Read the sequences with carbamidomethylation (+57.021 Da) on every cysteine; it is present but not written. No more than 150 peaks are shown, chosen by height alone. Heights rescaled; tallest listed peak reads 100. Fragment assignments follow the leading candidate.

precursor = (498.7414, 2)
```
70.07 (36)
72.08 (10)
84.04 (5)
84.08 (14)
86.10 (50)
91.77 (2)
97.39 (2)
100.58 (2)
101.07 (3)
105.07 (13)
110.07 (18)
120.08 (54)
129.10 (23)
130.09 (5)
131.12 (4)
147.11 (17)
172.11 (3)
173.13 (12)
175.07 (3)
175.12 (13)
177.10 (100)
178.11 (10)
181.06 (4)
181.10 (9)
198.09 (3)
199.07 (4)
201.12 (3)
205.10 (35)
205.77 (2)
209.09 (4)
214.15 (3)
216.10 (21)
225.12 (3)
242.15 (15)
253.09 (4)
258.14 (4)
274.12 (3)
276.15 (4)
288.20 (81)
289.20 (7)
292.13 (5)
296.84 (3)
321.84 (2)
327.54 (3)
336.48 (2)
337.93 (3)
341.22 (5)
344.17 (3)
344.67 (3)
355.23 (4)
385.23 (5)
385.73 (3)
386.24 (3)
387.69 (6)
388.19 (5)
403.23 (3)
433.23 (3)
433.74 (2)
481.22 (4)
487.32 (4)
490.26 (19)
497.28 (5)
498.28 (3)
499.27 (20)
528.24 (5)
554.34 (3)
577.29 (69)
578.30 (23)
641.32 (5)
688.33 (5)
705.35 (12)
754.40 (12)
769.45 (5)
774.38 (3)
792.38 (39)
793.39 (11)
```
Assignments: 84.04 [Imm-Q-NH3], 86.10 [Imm-L/I], 101.07 [Imm-Q], 120.08 [Imm-F], 175.07 [int. SS], 175.12 [y1], 177.10 [a2], 178.11 [a2 M+1], 198.09 [int. SQ-H2O], 205.10 [b2], 216.10 [int. SQ], 274.12 [b3-H2O], 288.20 [y2], 289.20 [y2 M+1], 292.13 [b3], 344.17 [y6-H2O^2], 344.67 [y6-H2O^2 M+1], 387.69 [y7-H2O^2], 388.19 [y7-NH3^2], 403.23 [y3], 490.26 [y4], 577.29 [y5], 578.30 [y5 M+1], 688.33 [y6-NH3], 705.35 [y6], 774.38 [y7-H2O], 792.38 [y7], 793.39 [y7 M+1]
First choice: GFSQSSN[Deamidated]LR
Match confidence: tentative, 60%
Not ruled out: GFSQSSDLR (tentative, 40%)
Another sequence also explains some of the peaks.
Measured neutral mass: 995.468 Da

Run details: Sample: Homo sapiens. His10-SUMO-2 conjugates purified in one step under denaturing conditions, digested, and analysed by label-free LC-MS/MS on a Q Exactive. Experimental condition: strain: U2OS; treatment: untreated; time: 0 h; extract: His10-SUMO-2 conjugate purification (denaturing). Proteins were cut into peptides with trypsin. Acquired with HCD fragmentation.